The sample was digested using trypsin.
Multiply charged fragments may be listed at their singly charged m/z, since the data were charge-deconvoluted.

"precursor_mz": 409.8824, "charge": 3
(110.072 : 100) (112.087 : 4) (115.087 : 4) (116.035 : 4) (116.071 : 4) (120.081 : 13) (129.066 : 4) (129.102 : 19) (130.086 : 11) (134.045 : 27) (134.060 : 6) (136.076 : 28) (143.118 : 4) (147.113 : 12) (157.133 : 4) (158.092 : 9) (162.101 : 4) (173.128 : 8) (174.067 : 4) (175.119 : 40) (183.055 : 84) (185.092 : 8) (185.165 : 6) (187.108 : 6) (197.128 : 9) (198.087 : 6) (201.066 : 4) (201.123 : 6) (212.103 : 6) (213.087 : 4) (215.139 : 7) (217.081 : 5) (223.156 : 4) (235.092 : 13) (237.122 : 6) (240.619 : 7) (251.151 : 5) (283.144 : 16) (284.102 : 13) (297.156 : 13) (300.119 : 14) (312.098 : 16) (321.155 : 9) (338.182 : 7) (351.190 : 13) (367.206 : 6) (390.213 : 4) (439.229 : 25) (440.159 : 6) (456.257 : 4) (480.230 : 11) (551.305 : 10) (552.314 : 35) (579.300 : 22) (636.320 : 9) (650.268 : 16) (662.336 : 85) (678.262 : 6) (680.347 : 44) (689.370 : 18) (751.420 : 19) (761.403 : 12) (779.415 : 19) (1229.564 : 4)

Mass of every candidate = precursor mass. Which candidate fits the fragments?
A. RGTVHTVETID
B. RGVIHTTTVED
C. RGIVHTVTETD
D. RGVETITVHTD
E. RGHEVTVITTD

Option E. b and y ions with a match: 4 for A, 1 for B, 2 for C, 2 for D and 9 for E.

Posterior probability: 99%
Matched peaks: 110.07 is Imm-H, 112.09 is Imm-R-NH3, 116.04 is y1-H2O, 134.05 is y1, 217.08 is y2-H2O, 235.09 is y2, 240.62 is b4++, 351.19 is b3, 390.21 is b7++, 480.23 is b4, 551.31 is a5, 579.30 is b5, 662.34 is b6-H2O, 680.35 is b6, 751.42 is a7, 761.40 is b7-H2O, 779.42 is b7